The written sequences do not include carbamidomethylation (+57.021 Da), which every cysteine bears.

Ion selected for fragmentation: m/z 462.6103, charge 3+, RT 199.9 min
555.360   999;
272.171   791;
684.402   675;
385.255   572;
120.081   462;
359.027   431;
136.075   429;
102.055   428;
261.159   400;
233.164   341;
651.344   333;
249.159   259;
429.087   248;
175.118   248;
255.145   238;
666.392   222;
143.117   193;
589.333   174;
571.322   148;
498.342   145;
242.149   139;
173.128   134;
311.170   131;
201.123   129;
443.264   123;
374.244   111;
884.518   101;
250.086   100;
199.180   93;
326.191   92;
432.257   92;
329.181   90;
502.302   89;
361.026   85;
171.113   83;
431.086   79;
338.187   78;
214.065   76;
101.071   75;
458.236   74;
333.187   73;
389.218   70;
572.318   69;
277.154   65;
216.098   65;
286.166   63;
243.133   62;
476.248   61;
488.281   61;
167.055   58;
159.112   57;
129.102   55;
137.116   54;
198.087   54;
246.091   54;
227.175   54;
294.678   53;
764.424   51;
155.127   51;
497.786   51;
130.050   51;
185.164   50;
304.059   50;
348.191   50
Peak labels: y1 +R (175.118) | y2 +P (272.171) | y3 +L (385.255) | y4 +L (498.342) | y5 +G (555.360) | y6 +E (684.402) | y8 +SL (884.518) | b2 +LF (261.159) | b3 +I (374.244) | b4 +Q (502.302) | b5 +S (589.333) | y2-NH3 (255.145) | y6-H2O (666.392) | y9-H2O++ (497.786) | b5-H2O (571.322) | a2 (233.164) | internal GL-CO (143.117) | internal GL (171.113) | internal SL-CO (173.128) | internal QS-H2O (198.087) | internal LL-CO (199.180) | internal SL (201.123) | internal QS (216.098) | internal LL (227.175) | internal IQ (242.149) | internal LE (243.133) | internal IQS-H2O (311.170) | internal IQS (329.181) | internal FIQ (389.218) | internal FIQS (476.248) | Q immonium (101.071) | E immonium (102.055) | F immonium (120.081)
ID: LFIQSLEGLLPR
Chance of being right: 0.99
Elemental formula: C65H108N16O17 | Theoretical neutral mass: 1384.8078 Da | Precursor error: +0.9 ppm | Explained intensity: 69% | Source protein: Brefeldin A-inhibited guanine nucleotide-exchange protein 3 (ARFGEF3, Q5TH69) | Position in protein: 675-686 | Precursor neutral mass: 1384.809 Da | Residues the ladder does not order: L1-F2

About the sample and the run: Taxon: Homo sapiens. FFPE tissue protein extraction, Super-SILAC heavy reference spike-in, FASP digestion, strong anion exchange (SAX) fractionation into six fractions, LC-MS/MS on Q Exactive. The sample: material: prostate tissue (FFPE radical prostatectomy); extract: whole cell protein extract, SAX fractionated; method: Super-SILAC spike-in reference, Q Exactive. For digestion, trypsin was used. Spectra were acquired by HCD fragmentation.